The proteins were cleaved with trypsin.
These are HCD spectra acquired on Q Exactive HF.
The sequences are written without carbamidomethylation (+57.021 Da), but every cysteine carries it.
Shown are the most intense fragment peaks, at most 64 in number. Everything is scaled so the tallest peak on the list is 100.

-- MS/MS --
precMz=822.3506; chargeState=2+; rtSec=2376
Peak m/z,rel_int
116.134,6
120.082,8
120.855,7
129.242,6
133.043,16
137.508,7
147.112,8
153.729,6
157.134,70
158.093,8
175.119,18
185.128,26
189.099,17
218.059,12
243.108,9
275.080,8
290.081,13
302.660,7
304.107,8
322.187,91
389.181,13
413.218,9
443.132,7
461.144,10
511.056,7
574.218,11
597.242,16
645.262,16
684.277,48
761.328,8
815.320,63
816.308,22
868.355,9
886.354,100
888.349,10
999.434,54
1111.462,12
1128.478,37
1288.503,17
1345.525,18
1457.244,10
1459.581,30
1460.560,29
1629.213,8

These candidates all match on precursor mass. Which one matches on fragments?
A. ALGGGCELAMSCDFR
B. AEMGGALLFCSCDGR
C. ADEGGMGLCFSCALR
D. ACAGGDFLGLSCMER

Which one? A, ALGGGCELAMSCDFR.

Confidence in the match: confident
Marked peaks: 120.082 Imm-F; 133.043 Imm-C(cam); 157.134 a2; 158.093 y1-NH3; 175.119 y1; 185.128 b2; 218.059 int(GC); 275.080 int(GGC); 290.081 int(CE); 322.187 y2; 597.242 y4; 645.262 b7; 684.277 y5; 815.320 y6; 868.355 y7-H2O; 886.354 y7; 999.434 y8; 1111.462 y9-NH3; 1128.478 y9; 1288.503 y10; 1345.525 y11; 1459.581 y13